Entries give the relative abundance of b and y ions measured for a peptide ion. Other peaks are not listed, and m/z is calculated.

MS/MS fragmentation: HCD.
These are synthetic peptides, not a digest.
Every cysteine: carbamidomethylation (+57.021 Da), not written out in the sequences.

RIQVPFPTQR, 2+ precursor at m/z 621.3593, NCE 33
[
175.119|73 "y(1)"
270.192|3 "b(2)"
297.690|8 "b(5) 2+"
303.178|9 "y(2)"
398.251|11 "b(3)"
497.319|43 "b(4)"
501.278|15 "y(4)"
594.372|3 "b(5)"
648.346|4 "y(5)"
741.441|100 "b(6)"
745.399|78 "y(6)"
844.468|17 "y(7)"
939.541|21 "b(8)"
972.526|29 "y(8)"
1067.600|31 "b(9)"
1085.610|43 "y(9)"
]

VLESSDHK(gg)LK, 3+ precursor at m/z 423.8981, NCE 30
[
147.113|42 "y(1)"
213.160|31 "b(2)"
260.197|19 "y(2)"
320.200|19 "y(4) 2+"
377.714|11 "y(5) 2+"
421.230|27 "y(6) 2+"
464.746|91 "y(7) 2+"
502.335|38 "y(3)"
529.267|100 "y(8) 2+"
585.809|83 "y(9) 2+"
639.394|36 "y(4)"
754.421|16 "y(5)"
841.453|28 "y(6)"
928.485|57 "y(7)"
1057.527|12 "y(8)"
]

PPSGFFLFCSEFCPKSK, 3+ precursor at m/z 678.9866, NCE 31
[
147.113|6 "y(1)"
195.113|3 "b(2)"
230.150|2 "y(4) 2+"
234.145|16 "y(2)"
282.145|4 "b(3)"
339.166|3 "b(4)"
362.240|3 "y(3)"
383.699|7 "y(6) 2+"
448.221|2 "y(7) 2+"
459.293|55 "y(4)"
486.235|20 "b(5)"
491.737|7 "y(8) 2+"
571.752|17 "y(9) 2+"
619.323|24 "y(5)"
633.303|55 "b(6)"
645.286|9 "y(10) 2+"
746.387|100 "b(7)"
766.392|39 "y(6)"
775.363|3 "y(12) 2+"
877.407|8 "y(14) 2+"
893.456|42 "b(8)"
895.434|27 "y(7)"
920.923|4 "y(15) 2+"
969.450|16 "y(16) 2+"
982.466|60 "y(8)"
1053.486|7 "b(9)"
1140.518|3 "b(10)"
1142.497|38 "y(9)"
1269.561|8 "b(11)"
1289.565|14 "y(10)"
1402.649|2 "y(11)"
1416.629|2 "b(12)"
1576.660|2 "b(13)"
]

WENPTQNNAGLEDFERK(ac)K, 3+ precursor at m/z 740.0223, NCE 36
[
147.113|17 "y(1)"
316.129|59 "b(2)"
317.218|32 "y(2)"
473.319|34 "y(3)"
582.306|14 "y(9) 2+"
602.362|11 "y(4)"
749.430|77 "y(5)"
795.897|12 "y(13) 2+"
846.421|12 "y(14) 2+"
864.457|69 "y(6)"
894.947|43 "y(15) 2+"
993.500|71 "y(7)"
1106.584|12 "y(8)"
1163.605|100 "y(9)"
1234.643|43 "y(10)"
1348.686|12 "y(11)"
1462.729|14 "y(12)"
]

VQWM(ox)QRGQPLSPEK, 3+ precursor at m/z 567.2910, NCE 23
[
147.113|4 "y(1)"
228.134|30 "b(2)"
335.692|4 "y(6) 2+"
373.208|2 "y(3)"
460.240|2 "y(4)"
506.283|2 "y(9) 2+"
515.748|8 "b(8) 2+"
570.312|4 "y(10) 2+"
643.830|9 "y(11) 2+"
670.377|9 "y(6)"
736.869|100 "y(12) 2+"
800.899|8 "y(13) 2+"
]

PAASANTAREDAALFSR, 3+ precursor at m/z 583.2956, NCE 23
[
169.097|26 "b(2)"
240.134|10 "b(3)"
327.166|3 "b(4)"
398.203|1 "b(5)"
409.219|2 "y(3)"
420.720|1 "b(9) 2+"
522.303|2 "y(4)"
542.755|5 "b(11) 2+"
568.296|3 "y(10) 2+"
578.273|6 "b(12) 2+"
593.341|2 "y(5)"
613.792|3 "b(13) 2+"
618.820|3 "y(11) 2+"
664.378|4 "y(6)"
670.334|2 "b(14) 2+"
675.842|9 "y(12) 2+"
711.360|12 "y(13) 2+"
754.876|32 "y(14) 2+"
790.395|100 "y(15) 2+"
825.913|53 "y(16) 2+"
]

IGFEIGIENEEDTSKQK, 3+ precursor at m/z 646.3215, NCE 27
[
147.113|6 "y(1)"
171.113|23 "b(2)"
275.171|6 "y(2)"
318.181|11 "b(3)"
403.266|3 "y(3)"
418.211|1 "y(7) 2+"
447.224|29 "b(4)"
482.733|2 "y(8) 2+"
490.298|5 "y(4)"
539.754|6 "y(9) 2+"
560.308|7 "b(5)"
591.346|10 "y(5)"
604.276|16 "y(10) 2+"
617.329|6 "b(6)"
660.818|12 "y(11) 2+"
689.328|100 "y(12) 2+"
706.373|9 "y(6)"
730.413|2 "b(7)"
745.870|79 "y(13) 2+"
810.392|38 "y(14) 2+"
835.416|9 "y(7)"
883.926|32 "y(15) 2+"
912.437|98 "y(16) 2+"
964.458|5 "y(8)"
1078.501|10 "y(9)"
1207.544|12 "y(10)"
1320.628|2 "y(11)"
1377.649|9 "y(12)"
1490.733|1 "y(13)"
]

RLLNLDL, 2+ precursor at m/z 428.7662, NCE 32
[
132.102|39 "y(1)"
247.129|18 "y(2)"
270.192|14 "b(2)"
383.277|25 "b(3)"
497.319|100 "b(4)"
610.404|31 "b(5)"
725.430|77 "b(6)"
]

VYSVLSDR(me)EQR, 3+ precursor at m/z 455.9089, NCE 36
[
175.119|18 "y(1)"
263.139|7 "b(2)"
301.672|39 "y(4) 2+"
303.178|31 "y(2)"
350.171|3 "b(3)"
359.186|2 "y(5) 2+"
402.702|5 "y(6) 2+"
432.220|3 "y(3)"
459.244|13 "y(7) 2+"
508.778|15 "y(8) 2+"
552.294|100 "y(9) 2+"
602.337|2 "y(4)"
633.826|41 "y(10) 2+"
]

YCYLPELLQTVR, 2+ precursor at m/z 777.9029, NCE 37
[
175.119|8 "y(1)"
274.187|2 "y(2)"
324.101|54 "b(2)"
375.235|3 "y(3)"
478.282|2 "y(8) 2+"
487.165|10 "b(3)"
503.294|4 "y(4)"
616.378|5 "y(5)"
729.462|11 "y(6)"
858.504|4 "y(7)"
955.557|100 "y(8)"
1068.641|13 "y(9)"
1231.704|22 "y(10)"
1391.735|1 "y(11)"
]

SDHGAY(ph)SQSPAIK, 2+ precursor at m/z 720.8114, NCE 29
[
147.113|21 "y(1)"
260.197|5 "y(2)"
340.125|25 "b(3)"
397.147|8 "b(4)"
428.287|21 "y(4)"
468.184|9 "b(5)"
507.172|4 "b(9) 2+"
515.319|10 "y(5)"
555.698|3 "b(10) 2+"
591.217|3 "b(11) 2+"
619.782|100 "y(11) 2+"
677.295|6 "y(12) 2+"
730.409|5 "y(7)"
926.304|4 "b(8)"
973.439|14 "y(8)"
1013.336|13 "b(9)"
1044.476|11 "y(9)"
1101.498|55 "y(10)"
1181.426|19 "b(11)"
1294.510|14 "b(12)"
]

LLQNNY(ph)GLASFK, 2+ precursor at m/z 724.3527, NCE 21
[
147.113|4 "y(1)"
227.175|10 "b(2)"
294.181|7 "y(2)"
355.234|13 "b(3)"
381.213|14 "y(3)"
452.250|10 "y(4)"
469.277|4 "b(4)"
565.334|1 "y(5)"
583.320|3 "b(5)"
611.269|100 "y(10) 2+"
622.356|7 "y(6)"
667.811|19 "y(11) 2+"
826.349|3 "b(6)"
865.386|7 "y(7)"
979.428|10 "y(8)"
996.455|4 "b(8)"
1067.492|6 "b(9)"
1093.471|28 "y(9)"
1154.524|2 "b(10)"
1221.530|4 "y(10)"
1301.593|2 "b(11)"
]

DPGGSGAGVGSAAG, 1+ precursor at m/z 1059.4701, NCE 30
[
471.183|13 "b(6)"
518.257|12 "y(7)"
542.221|53 "b(7)"
599.242|66 "b(8)"
646.315|12 "y(9)"
698.310|100 "b(9)"
755.332|28 "b(10)"
842.364|24 "b(11)"
913.401|20 "b(12)"
984.438|18 "b(13)"
]